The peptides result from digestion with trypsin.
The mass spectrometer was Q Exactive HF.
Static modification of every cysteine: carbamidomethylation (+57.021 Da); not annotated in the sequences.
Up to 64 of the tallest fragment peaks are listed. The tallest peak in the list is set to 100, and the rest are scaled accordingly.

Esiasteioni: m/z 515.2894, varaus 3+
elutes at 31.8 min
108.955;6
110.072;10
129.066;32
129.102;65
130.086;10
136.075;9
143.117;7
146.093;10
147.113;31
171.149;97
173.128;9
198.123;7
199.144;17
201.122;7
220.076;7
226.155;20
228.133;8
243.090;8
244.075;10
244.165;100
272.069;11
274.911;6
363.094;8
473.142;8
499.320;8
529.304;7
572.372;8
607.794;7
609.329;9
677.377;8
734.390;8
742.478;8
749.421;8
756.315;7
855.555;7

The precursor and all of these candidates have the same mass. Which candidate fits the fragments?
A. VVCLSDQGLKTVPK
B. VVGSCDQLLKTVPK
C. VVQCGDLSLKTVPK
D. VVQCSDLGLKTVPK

D, namely VVQCSDLGLKTVPK. b and y ions that find a matching peak: 5 for A, 4 for B, 5 for C and 7 for D.

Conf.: secure, 99%
Assignments:
244.165: y2
171.149: a2
129.102: y1-H2O
147.113: y1
226.155: y2-H2O
199.144: b2
130.086: y1-NH3
173.128: int(TV-CO)
609.329: y11 2+
572.372: y5
363.094: int(CSD)
742.478: y7
228.133: int(VQ)
855.555: y8
201.122: int(TV)